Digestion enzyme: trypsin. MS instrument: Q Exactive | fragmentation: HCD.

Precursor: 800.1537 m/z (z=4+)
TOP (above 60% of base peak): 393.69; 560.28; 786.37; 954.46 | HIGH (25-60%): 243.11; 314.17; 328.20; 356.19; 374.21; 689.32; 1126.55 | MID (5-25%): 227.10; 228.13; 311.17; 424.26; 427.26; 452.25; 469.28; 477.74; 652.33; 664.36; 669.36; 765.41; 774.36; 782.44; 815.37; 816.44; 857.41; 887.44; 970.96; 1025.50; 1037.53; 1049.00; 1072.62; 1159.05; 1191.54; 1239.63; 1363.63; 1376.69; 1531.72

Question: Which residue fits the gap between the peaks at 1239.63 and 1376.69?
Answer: That is a gap of 137.06, so it matches histidine (H) (residue mass 137.06).

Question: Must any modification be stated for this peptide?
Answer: None.

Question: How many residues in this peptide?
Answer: Peptide length = 32 residues.

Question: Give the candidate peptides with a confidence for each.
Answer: GANILAEIVGYGVTNDAYHITAPAPEGEGAAR
Reliability: 99%
Alternative assignments: none found

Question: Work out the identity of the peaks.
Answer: 227.10 [int. PE] | 228.13 [int. NI] | 243.11 [b3] | 314.17 [int. LAE] | 328.20 [a4] | 356.19 [b4] | 374.21 [y4] | 393.69 [y8^2] | 427.26 [int. ILAE] | 452.25 [b5-NH3] | 469.28 [b5] | 477.74 [y10^2] | 560.28 [y6] | 652.33 [b7-NH3] | 669.36 [b7] | 689.32 [y7] | 765.41 [b8-NH3] | 782.44 [b8] | 786.37 [y8] | 857.41 [y9] | 954.46 [y10] | 970.96 [y19^2] | 1025.50 [y11] | 1049.00 [y21^2] | 1126.55 [y12] | 1159.05 [y23^2] | 1239.63 [y13] | 1376.69 [y14]

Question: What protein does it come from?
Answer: 3-oxoacyl-[acyl-carrier-protein] synthase 2 (Cthe_0932, A3DDY7, Acetivibrio thermocellus), residues 249 to 280.

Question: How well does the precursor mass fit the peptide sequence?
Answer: The calculated m/z comes out at 800.1520, for an error of +2.1 ppm.

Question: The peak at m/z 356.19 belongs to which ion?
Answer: m/z 356.19: b4, the first 4 residues (GANI), charge 1+.

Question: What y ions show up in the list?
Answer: y4, y6, y7, y8, y9, y10, y11, y12, y13, y14, y19, y21 and y23.